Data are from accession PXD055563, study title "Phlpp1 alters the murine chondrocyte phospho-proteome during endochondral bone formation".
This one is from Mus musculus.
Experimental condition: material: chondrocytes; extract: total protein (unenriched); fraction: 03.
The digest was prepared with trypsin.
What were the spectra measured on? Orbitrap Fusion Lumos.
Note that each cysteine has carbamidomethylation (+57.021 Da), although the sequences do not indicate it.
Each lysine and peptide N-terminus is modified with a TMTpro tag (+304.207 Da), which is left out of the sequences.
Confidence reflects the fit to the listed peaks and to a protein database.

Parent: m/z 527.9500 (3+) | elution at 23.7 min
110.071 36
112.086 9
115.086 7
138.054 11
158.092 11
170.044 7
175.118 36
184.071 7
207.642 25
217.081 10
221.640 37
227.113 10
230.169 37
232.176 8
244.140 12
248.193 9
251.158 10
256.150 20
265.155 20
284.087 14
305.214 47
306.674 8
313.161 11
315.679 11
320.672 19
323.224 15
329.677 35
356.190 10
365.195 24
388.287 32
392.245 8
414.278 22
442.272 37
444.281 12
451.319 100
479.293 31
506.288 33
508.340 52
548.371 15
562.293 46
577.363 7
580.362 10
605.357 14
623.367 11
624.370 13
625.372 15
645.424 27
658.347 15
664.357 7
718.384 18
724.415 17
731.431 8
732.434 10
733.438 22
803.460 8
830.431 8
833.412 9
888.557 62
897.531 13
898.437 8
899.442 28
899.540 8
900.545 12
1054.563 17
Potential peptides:
  HSEAEGSEK (confidence 99%)
Modified residues: only the fixed ones | Mass error: -0.6 ppm | Intensity explained: 35% | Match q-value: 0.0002 | Protein match: RNA polymerase-associated protein LEO1 (Leo1, Q5XJE5) | Protein positions: 129-137
Annotation: 110.071 H immonium; 221.640 b1²⁺; 256.150 b2-H2O²⁺; 265.155 b2²⁺; 305.214 intact tag; 320.672 b3-H2O²⁺; 329.677 b3²⁺; 356.190 b4-H2O²⁺; 365.195 b4²⁺; 414.278 a1; 442.272 b1; 451.319 y1; 580.362 y2; 658.347 b3; 724.415 y4